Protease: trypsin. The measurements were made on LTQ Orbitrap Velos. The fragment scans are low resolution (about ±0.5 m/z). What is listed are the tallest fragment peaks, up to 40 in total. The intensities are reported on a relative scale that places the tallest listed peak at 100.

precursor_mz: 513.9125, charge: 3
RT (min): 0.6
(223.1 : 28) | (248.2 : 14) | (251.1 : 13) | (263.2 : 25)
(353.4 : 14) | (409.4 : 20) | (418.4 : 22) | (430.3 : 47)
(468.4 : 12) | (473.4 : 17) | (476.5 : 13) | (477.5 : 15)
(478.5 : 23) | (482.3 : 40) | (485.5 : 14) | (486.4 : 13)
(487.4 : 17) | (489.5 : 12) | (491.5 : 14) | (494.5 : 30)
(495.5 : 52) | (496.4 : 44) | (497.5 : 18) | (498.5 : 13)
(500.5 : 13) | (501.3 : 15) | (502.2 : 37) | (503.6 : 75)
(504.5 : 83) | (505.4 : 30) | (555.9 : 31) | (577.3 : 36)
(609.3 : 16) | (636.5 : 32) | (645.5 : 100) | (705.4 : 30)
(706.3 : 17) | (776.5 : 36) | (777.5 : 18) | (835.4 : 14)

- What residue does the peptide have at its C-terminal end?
  Residue: lysine (K).

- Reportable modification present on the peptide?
  None to report.

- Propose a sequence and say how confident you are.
  SYKEPTEQFPEGK
ID confidence: near certain, 99%

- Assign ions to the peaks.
  223.1	a2
251.1	b2
353.4	y6^2
418.4	b7^2
430.3	y4
468.4	y8^2
473.4	b8-18^2
482.3	b8^2
555.9	b9^2
577.3	y5
645.5	y11^2
705.4	y6
835.4	b7

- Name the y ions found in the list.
  y4, y5, y6, y8 and y11.

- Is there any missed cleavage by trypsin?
  1; cleavage was missed after K3.

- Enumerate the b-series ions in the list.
  b2, b7, b8 and b9.

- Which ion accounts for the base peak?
  Peak at m/z 645.5, assigned y11^2: the last 11 residues (KEPTEQFPEGK), charge 2+.